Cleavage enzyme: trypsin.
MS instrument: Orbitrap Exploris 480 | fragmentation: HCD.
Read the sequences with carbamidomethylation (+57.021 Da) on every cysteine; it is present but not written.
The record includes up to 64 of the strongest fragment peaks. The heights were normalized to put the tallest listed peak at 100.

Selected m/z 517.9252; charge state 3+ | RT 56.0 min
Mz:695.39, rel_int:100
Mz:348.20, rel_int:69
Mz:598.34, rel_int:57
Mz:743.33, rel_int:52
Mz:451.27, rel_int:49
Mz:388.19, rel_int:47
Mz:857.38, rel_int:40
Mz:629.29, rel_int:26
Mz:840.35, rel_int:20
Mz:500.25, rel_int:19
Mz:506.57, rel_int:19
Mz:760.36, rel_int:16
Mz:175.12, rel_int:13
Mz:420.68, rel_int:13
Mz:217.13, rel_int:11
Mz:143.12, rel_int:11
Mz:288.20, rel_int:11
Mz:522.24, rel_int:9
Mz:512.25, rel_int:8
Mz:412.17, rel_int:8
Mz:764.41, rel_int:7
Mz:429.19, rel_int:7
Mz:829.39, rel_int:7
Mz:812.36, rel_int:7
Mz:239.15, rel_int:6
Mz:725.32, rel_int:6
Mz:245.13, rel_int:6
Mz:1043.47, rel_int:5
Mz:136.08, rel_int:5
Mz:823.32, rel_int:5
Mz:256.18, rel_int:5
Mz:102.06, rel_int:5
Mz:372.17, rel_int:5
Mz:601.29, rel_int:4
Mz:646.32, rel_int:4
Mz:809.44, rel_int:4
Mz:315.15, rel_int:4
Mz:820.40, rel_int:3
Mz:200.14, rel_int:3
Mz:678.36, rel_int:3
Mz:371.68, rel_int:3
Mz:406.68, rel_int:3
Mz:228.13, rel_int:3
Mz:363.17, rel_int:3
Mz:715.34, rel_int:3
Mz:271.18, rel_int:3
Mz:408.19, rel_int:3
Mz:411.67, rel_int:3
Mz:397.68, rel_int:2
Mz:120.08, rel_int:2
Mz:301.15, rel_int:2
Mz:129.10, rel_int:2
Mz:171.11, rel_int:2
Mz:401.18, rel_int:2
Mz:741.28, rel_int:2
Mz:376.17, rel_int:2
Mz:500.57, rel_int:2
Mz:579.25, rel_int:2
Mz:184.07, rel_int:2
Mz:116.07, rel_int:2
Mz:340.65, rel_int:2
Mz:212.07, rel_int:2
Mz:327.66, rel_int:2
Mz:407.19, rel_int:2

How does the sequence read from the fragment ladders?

The 3+ precursor ion, m/z 517.9252, has neutral mass 1550.754 Da.

y ions in order from the C-terminus, measured from water plus a proton (19.018):
y1 175.12: +156.10 = R
y2 288.20: +113.08 = L/I
y3 451.27: +163.07 = Y
y4 598.34: +147.07 = F
y5 695.39: +97.05 = P
y6 809.44: +114.05 = N
Mass difference, last y ion to MH+: 742.32 = a gap (residues unknown)

The b ladder begins at 1.007 (a proton) and is read from the N-terminus:
b2 256.18: +255.17 = a gap consistent with R + V
b4 500.25: +244.07 = a gap consistent with D + E, or M(+15.99) + P
b5 629.29: +129.04 = E
b6 743.33: +114.04 = N
b7 857.38: +114.05 = N

So far the sequence reads [255.17][244.07]ENNPFYLR, with masses in place of the unread parts. Leu and Ile weigh the same, so both are written L.

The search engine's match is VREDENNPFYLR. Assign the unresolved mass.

- VR: calculated 255.170, observed 255.17
- ED: calculated 244.070, observed 244.07
Its calculated mass is 1550.748 Da, and the precursor gives 1550.754.

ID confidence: 0.99
What each peak is: y_1 at 175.12, y_2 at 288.20, y_3 at 451.27, y_4 at 598.34, y_5 at 695.39, y_5 2+ at 348.20, y_6 at 809.44, b_2 at 256.18, b_4 at 500.25, b_5 at 629.29, b_5 2+ at 315.15, b_6 at 743.33, b_6 2+ at 372.17, b_7 at 857.38, b_7 2+ at 429.19, y_2-NH3 at 271.18, y_5-NH3 at 678.36, b_2-NH3 at 239.15, b_6-H2O at 725.32, b_6-H2O 2+ at 363.17, b_7-NH3 at 840.35, b_7-NH3 2+ at 420.68, a_5 at 601.29, a_6 at 715.34, parent-NH3 3+ at 512.25, int(PF-CO) at 217.13, int(PF) at 245.13, int(RED) at 401.18, int(PFY) at 408.19, int(NPFY) at 522.24, imm. E at 102.06, imm. F at 120.08, imm. Y at 136.08